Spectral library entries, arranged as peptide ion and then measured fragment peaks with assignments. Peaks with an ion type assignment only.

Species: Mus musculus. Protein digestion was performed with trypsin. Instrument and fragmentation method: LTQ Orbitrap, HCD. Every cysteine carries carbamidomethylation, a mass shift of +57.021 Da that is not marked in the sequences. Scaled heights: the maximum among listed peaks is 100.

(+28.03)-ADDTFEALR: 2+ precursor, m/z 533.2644
120.080 | 2 (immonium F); 158.093 | 5 (y(1)-NH3); 175.119 | 33 (y(1))
185.128 | 2 (AL internal); 187.106 | 3 (a(2)); 201.086 | 3 (EA internal)
215.102 | 3 (b(2)); 249.122 | 2 (TF internal); 271.175 | 3 (y(2)-NH3)
277.118 | 2 (FE internal); 288.203 | 2 (y(2)); 314.099 | 2 (DDT-H2O internal)
330.129 | 4 (b(3)); 332.110 | 4 (DDT internal); 342.213 | 3 (y(3)-NH3)
348.155 | 2 (FEA internal); 359.241 | 11 (y(3)); 413.168 | 1 (b(4)-H2O)
431.177 | 3 (b(4)); 471.254 | 2 (y(4)-NH3); 488.279 | 3 (y(4))
635.351 | 7 (y(5)); 718.389 | 2 (y(6)-H2O); 736.399 | 29 (y(6))
833.419 | 2 (y(7)-H2O); 834.404 | 2 (y(7)-NH3); 851.427 | 20 (y(7))
948.437 | 5 (y(8)-H2O); 966.453 | 100 (y(8))
Estimated confidence: very likely, 90%

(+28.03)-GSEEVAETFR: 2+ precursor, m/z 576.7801
120.080 | 3 (immonium F); 145.097 | 14 (a(2)); 155.081 | 7 (b(2)-H2O)
158.091 | 4 (y(1)-NH3); 173.093 | 8 (b(2)); 175.119 | 20 (y(1))
201.085 | 2 (AE internal); 217.081 | 2 (SE internal); 274.138 | 2 (a(3))
284.125 | 8 (b(3)-H2O); 302.134 | 11 (b(3)); 305.161 | 4 (y(2)-NH3)
322.187 | 3 (y(2)); 346.123 | 4 (SEE internal); 403.184 | 3 (a(4))
406.207 | 4 (y(3)-NH3); 423.235 | 10 (y(3)); 431.178 | 17 (b(4))
502.252 | 2 (a(5)); 530.248 | 3 (b(5)); 552.282 | 5 (y(4))
623.315 | 24 (y(5)); 722.385 | 22 (y(6)); 833.410 | 3 (y(7)-H2O)
851.425 | 19 (y(7)); 962.465 | 3 (y(8)-H2O); 980.470 | 16 (y(8))
1049.495 | 10 (y(9)-H2O); 1050.482 | 2 (y(9)-NH3); 1067.500 | 100 (y(9))
Estimated confidence: very likely, 90%

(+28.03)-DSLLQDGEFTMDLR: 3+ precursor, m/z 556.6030
116.070 | 9 (a(1)); 120.081 | 54 (immonium F); 158.092 | 4 (y(1)-NH3)
173.055 | 3 (DG internal); 175.119 | 20 (y(1)); 187.071 | 8 (GE internal)
201.123 | 6 (SL internal); 213.086 | 3 (b(2)-H2O); 221.129 | 9 (FT-CO internal)
231.113 | 5 (FT-H2O internal); 242.150 | 6 (LQ internal); 244.092 | 6 (QD internal)
249.123 | 6 (FT internal); 271.176 | 6 (y(2)-NH3); 288.203 | 100 (y(2))
326.171 | 8 (b(3)-H2O); 344.178 | 14 (b(3)); 348.123 | 4 (TMD internal)
357.179 | 4 (LQD internal); 403.230 | 14 (y(3)); 430.158 | 4 (QDGE internal)
457.267 | 6 (b(4)); 534.271 | 20 (y(4)); 635.318 | 40 (y(5))
764.382 | 4 (y(6)-H2O); 782.387 | 34 (y(6)); 911.436 | 4 (y(7))
Estimated confidence: very likely, 90%

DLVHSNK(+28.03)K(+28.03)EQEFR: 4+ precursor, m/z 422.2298
110.071 | 72 (immonium H); 120.081 | 24 (immonium F); 157.107 | 6 (y(1)-H2O)
158.091 | 9 (y(1)-NH3); 175.119 | 59 (y(1)); 201.123 | 100 (a(2))
225.097 | 10 (HS internal); 237.134 | 16 (VH internal); 305.159 | 7 (y(2)-NH3)
322.188 | 40 (y(2)); 407.891 | 21 (y(9)(3+)); 453.578 | 74 (y(10)(3+))
486.600 | 18 (y(11)(3+)); 510.793 | 9 (y(7)(2+)); 559.305 | 6 (y(8)-NH3(2+))
567.815 | 18 (y(8)(2+)); 579.291 | 8 (y(4)); 602.327 | 7 (y(9)-H2O(2+))
602.824 | 22 (y(9)-NH3(2+)); 611.333 | 87 (y(9)(2+)); 679.865 | 16 (y(10)(2+))
708.333 | 10 (y(5)); 864.459 | 11 (y(6))
Estimated confidence: very likely, 90%

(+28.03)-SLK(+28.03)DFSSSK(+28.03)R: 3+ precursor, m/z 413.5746
116.070 | 10 (b(1)); 120.080 | 12 (immonium F); 157.108 | 11 (y(1)-H2O)
158.092 | 17 (y(1)-NH3); 175.119 | 100 (y(1)); 250.656 | 12 (b(4)(2+))
296.674 | 10 (y(5)(2+)); 370.204 | 20 (y(6)(2+)); 385.248 | 20 (LK(+28.03)D internal)
418.279 | 11 (y(3)); 497.273 | 11 (y(8)-NH3(2+)); 500.309 | 12 (b(4))
505.311 | 17 (y(4)); 505.784 | 35 (y(8)(2+)); 532.311 | 25 (LK(+28.03)DF internal)
553.325 | 10 (y(9)-H2O(2+)); 553.819 | 17 (y(9)-NH3(2+)); 562.327 | 82 (y(9)(2+))
592.344 | 21 (y(5)); 739.408 | 23 (y(6)); 836.431 | 10 (y(7)-H2O)
837.409 | 11 (y(7)-NH3); 854.444 | 40 (y(7))
Estimated confidence: very likely, 90%